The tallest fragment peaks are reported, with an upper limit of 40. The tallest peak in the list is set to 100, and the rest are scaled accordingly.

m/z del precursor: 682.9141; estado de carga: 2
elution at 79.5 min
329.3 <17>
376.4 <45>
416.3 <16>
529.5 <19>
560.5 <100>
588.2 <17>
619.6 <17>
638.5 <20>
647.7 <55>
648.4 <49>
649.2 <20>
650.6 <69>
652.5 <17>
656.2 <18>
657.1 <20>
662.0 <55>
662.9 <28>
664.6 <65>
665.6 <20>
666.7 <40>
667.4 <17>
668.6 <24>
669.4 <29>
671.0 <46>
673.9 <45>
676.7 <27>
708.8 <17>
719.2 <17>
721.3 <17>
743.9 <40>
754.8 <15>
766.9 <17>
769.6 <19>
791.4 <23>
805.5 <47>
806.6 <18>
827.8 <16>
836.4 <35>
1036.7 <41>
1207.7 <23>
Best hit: [TMT6plex]-VSLFEPSK[TMT6plex]
Confidence in the match: 98%
Modified residues: a TMT 6/10/11-plex tag on the N-terminus and a TMT 6/10/11-plex tag on K8 | Calculated mass: 1363.8117 Da | Mass error: +1.4 ppm | Backbone bonds with an ion: 6 of 7 | Order not fixed by the main ion series: P6-S7
Peak identities: 560.5 y(3); 805.5 b(5); 673.9 parent-18(2+); 376.4 y(1); 1036.7 y(7); 836.4 y(5); 676.7 b(4); 529.5 b(3); 806.6 b(5) iso1; 329.3 b(1); 416.3 b(2)

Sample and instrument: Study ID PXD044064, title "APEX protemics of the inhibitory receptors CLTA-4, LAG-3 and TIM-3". The sample under study is from Mus musculus. Experimental condition: strain: CL4 TCR transgenic BALB/c; material: CD8+ cytotoxic T cells; medium: IL-2 medium; extract: streptavidin pull-down of APEX2 biotinylated proteins. Proteolytic enzyme: trypsin. Measured on Orbitrap Fusion (CID). Fragment m/z values are accurate only to about 0.5.